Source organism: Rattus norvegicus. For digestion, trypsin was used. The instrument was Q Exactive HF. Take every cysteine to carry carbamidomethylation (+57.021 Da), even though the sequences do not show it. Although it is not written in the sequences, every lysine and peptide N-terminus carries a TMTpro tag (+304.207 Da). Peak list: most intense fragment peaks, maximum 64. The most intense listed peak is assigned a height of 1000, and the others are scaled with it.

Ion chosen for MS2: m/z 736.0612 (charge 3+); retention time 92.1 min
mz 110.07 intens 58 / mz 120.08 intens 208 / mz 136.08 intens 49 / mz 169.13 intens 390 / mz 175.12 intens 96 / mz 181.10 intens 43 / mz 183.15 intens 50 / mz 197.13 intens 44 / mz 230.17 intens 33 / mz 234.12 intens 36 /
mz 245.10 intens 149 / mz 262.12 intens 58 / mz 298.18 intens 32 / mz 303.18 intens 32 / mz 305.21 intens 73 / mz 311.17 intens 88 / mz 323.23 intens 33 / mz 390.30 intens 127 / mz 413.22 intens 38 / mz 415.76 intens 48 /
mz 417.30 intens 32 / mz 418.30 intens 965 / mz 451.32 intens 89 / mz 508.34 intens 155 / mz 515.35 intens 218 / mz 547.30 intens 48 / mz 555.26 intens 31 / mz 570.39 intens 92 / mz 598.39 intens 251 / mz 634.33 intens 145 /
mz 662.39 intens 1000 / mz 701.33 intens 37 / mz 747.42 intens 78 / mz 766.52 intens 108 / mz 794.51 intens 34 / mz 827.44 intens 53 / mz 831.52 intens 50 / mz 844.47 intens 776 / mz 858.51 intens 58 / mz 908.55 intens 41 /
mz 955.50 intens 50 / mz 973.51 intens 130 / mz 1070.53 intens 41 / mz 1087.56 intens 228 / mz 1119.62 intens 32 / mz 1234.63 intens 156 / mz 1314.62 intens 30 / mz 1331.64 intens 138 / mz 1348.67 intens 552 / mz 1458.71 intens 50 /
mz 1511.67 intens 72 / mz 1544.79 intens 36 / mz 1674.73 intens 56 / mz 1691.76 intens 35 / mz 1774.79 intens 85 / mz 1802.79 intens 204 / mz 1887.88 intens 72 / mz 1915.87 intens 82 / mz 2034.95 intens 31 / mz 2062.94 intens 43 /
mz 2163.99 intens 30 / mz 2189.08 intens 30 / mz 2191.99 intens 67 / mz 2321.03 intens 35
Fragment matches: y1 +R (175.12) | y2 +Q (303.18) | y4 +ML (547.30) | y5 +S (634.33) | y6 +L (747.42) | y7 +P (844.47) | y8 +E (973.51) | y9 +N (1087.56) | y10 +F (1234.63) | y11 +N (1348.67) | y13 +PV (1544.79) | b1 +I (418.30) | b2 +P (515.35) | b3 +M[+15.9949] (662.39) | b5 +PV (858.51) | b7 +NF (1119.62) | y7-NH3 (827.44) | y8-H2O (955.50) | y9-NH3 (1070.53) | y11-NH3 (1331.64) | b3-CH4SO (598.39) | b5-CH4SO (794.51) | b6-CH4SO (908.55) | a1 (390.30) | PV-CO internal (169.13) | PV internal (197.13) | NF-CO internal (234.12) | PM[+15.9949] internal (245.10) | NF internal (262.12) | PLS internal (298.18) | PVN internal (311.17) | PM[+15.9949]PVN internal (555.26) | PVNFNE internal (701.33) | imm. F (120.08) | intact tag (305.21)
Proposed peptides:
1. IPM[+15.9949]PVNFNEPLSMLQR 0.99
Modified residues: oxidation on M3
Elemental formula: C92[13C]7H161N23[15N]2O27S2
Precursor mass error: +0.3 ppm
Bonds covered: 13 of 15
Neutral mass: 2205.162 Da
Order taken from the database: P4-V5, M13-L14